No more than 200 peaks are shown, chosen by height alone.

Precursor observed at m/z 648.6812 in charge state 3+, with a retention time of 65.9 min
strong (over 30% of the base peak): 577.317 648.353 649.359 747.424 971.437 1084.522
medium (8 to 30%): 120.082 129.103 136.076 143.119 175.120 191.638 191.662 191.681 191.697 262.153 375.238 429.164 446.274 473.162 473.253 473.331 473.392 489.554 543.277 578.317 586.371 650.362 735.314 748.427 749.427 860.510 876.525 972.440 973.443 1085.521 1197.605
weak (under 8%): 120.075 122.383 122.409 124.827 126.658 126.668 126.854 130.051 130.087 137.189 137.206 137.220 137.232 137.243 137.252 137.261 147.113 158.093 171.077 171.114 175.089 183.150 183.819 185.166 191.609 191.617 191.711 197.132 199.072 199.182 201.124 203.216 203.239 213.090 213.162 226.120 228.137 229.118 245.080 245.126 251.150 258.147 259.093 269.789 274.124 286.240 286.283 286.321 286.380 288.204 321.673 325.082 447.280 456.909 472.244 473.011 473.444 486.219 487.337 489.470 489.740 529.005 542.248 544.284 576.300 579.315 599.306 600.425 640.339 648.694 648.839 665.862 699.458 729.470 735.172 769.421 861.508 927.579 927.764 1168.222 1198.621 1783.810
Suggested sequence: KVDEAPSEDLLVAMALSR (99%)
Modifications: none; Matched intensity: 50%; Cleavages seen: 11 of 17; From protein: Structure-specific endonuclease subunit SLX4 (SLX4, Q8IY92); Position in protein: 412-429; Protein's organism: Homo sapiens; Order not fixed by the main ion series: K1-E4, S7-D9, V12-A13
Peak assignments:
y7+	747.424
b9+	971.437
b10+	1084.522
y5+	577.317
y7+ 13C	748.427
y4+	446.274
b9+ 13C	972.440
y1+	175.120
b10+ 13C	1085.521
b5+	543.277
internal PSED	429.164
y8+	860.510
y3+	375.238
b11+	1197.605
y2+	262.153
y5+ 13C	578.317
y7+ 13C2	749.427
b9+ 13C2	973.443
internal VA-CO	143.119
y8+ 13C	861.508
b5+ 13C	544.284
internal VA	171.114
internal LV-CO	185.166
y4+ 13C	447.280
b6+	640.339
b4+	472.244
internal PSEDL	542.248
internal AMA	274.124
internal LV	213.162
y2-NH3+	245.126
y5+ 13C2	579.315
b11++	599.306
internal LS	201.124
internal DL	229.118
internal DE	245.080
b9++	486.219
y1-NH3+	158.093

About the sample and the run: Sample organism: Homo sapiens. Experimental condition: strain: HEK293T; material: cells; treatment: untreated; extract: tandem affinity purification (streptavidin and S-protein beads). Digestion: trypsin. MS2 spectra: HCD, acquired on Q Exactive.